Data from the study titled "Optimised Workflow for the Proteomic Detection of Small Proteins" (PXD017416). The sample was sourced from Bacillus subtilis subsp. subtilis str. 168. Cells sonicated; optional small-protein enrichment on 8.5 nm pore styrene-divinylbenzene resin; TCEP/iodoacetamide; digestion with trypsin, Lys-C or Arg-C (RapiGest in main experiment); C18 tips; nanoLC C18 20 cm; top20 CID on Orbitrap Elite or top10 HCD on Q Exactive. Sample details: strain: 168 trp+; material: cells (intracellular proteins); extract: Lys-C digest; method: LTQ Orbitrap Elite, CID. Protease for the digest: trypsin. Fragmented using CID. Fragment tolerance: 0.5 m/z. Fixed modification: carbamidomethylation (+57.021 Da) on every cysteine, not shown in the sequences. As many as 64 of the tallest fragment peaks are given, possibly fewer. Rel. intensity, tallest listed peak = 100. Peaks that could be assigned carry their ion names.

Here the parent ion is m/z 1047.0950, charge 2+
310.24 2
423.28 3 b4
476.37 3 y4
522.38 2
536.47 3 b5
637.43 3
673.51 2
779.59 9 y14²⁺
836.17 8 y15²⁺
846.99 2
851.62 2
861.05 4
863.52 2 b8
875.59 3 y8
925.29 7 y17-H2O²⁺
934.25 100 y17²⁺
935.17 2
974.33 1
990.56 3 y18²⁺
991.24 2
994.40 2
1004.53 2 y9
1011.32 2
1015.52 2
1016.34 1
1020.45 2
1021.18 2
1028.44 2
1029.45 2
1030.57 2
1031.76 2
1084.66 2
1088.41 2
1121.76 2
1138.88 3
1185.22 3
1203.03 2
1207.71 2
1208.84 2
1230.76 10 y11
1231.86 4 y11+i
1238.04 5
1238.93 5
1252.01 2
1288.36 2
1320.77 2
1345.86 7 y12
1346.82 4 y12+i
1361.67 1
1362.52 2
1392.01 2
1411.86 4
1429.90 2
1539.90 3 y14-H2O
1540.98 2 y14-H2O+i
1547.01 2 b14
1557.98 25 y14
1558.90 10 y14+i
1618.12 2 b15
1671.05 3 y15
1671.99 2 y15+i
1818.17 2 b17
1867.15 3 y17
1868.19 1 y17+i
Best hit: ILPVLPDDLIERATASLEK 99%
Formula: C94H161N23O30; Monoisotopic mass: 2092.1780 Da; Intensity explained: 73%; From protein: NADH dehydrogenase-like protein YjlD (yjlD, P80861); Protein's organism: Bacillus subtilis; Precursor neutral mass: 2092.175 Da